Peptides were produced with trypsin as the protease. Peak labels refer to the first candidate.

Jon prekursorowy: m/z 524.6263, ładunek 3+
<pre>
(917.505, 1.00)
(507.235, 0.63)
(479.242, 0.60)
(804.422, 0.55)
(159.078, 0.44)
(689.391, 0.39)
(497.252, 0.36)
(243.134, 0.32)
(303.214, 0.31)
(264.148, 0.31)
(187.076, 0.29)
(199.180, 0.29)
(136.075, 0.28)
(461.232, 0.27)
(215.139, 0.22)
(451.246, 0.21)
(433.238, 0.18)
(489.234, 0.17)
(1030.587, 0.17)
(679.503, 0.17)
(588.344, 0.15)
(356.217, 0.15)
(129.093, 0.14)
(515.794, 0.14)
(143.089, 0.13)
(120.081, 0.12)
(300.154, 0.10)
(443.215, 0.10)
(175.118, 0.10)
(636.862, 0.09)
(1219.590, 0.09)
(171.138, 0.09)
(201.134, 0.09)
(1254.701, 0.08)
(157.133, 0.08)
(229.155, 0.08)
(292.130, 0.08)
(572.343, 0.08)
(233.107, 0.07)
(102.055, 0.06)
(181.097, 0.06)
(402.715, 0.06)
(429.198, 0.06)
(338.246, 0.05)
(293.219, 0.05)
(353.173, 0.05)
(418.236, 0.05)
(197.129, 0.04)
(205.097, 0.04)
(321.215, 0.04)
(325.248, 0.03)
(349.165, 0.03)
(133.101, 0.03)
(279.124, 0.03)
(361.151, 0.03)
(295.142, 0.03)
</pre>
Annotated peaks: 175.118 -> y1 +R, 303.214 -> y2 +K, 418.236 -> y3 +D, 588.344 -> y5 +GI, 689.391 -> y6 +T, 804.422 -> y7 +D, 402.715 -> y7(2+), 917.505 -> y8 +L, 1030.587 -> y9 +I, 515.794 -> y9(2+), 572.343 -> y10(2+) +L, 636.862 -> y11(2+) +E, 300.154 -> b3 +DAL, 429.198 -> b4 +E, 1254.701 -> y11-18, 159.078 -> a2, 356.217 -> int. LEL, 102.055 -> E immonium
Possible identities:
- DALELILDTGIDKR	very high
Modified residues: none; Explained intensity: 40%; Cleavages seen: 10 of 13; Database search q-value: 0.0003; Neutral mass: 1570.857 Da; Order not fixed by the main ion series: D1-L3, G10-I11